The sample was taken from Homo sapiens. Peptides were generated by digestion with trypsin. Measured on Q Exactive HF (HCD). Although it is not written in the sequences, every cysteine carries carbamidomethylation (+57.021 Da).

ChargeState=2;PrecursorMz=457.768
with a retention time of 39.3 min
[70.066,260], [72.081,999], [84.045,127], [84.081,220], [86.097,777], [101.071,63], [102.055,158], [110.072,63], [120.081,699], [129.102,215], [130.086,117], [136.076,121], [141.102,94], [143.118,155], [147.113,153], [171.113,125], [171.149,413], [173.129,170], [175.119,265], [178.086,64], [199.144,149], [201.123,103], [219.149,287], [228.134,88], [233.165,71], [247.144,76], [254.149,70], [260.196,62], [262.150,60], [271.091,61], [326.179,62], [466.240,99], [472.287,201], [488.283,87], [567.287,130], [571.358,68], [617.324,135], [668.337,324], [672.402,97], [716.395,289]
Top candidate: VVVEELAR
Probability correct: 98%
Modifications: none; Elemental formula: C40H71N11O13; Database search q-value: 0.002; Protein match: Glutamate-rich protein 3 (ERICH3, Q5RHP9); Location: 1403-1410; Species: Homo sapiens; Precursor neutral mass: 913.521 Da
Peak annotations:
immonium V: 72.08
immonium E-H2O: 84.05
immonium L/I: 86.10
immonium E: 102.06
a2: 171.15
y1: 175.12
b2: 199.14
y4: 488.28
y5: 617.32
y6: 716.40